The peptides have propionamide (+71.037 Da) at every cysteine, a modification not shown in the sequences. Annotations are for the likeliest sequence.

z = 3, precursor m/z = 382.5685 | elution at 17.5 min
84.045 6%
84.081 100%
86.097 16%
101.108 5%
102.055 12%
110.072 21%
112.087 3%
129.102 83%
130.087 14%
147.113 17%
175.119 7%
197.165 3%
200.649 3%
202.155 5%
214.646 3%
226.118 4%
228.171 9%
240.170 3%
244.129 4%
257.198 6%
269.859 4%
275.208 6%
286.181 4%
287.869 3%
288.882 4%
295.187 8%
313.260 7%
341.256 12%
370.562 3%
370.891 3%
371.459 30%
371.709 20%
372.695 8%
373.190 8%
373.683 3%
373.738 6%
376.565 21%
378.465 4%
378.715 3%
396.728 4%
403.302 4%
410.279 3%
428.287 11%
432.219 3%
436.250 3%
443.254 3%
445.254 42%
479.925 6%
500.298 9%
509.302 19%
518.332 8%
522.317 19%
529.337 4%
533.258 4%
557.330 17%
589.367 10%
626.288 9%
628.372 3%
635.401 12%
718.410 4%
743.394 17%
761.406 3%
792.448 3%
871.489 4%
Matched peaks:
imm K-NH3	84.081
b2++	129.102
y8++	445.254
imm H	110.072
prec-H2O+++	376.565
y9++	509.302
y1+	147.113
y1-NH3+	130.087
b9++	500.298
b2+	257.198
a1+	101.108
y7++	396.728
y8-H2O+	871.489
y7+	792.448
y8-H2O++	436.250
imm R-NH3	112.087
b2-NH3+	240.170
Peptide call: KKPHRPSPAK
Confidence: 90%
Monoisotopic mass: 1144.6829 Da
Mass error: +0.7 ppm
Bonds covered: 4 of 9
Protein: Mitogen-activated protein kinase kinase kinase 20 (MAP3K20, Q9NYL2)
Organism: Homo sapiens
Precursor neutral mass: 1144.684 Da

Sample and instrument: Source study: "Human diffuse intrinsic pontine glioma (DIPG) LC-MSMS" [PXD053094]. The sample was prepared from Homo sapiens. Recorded for this sample: material: anti-Flag immunoprecipitate from whole-cell lysate; extract: Flag affinity pull-down, SDS-PAGE gel bands. The peptides come from proteins digested with trypsin. Instrument and fragmentation method: Q Exactive HF, HCD.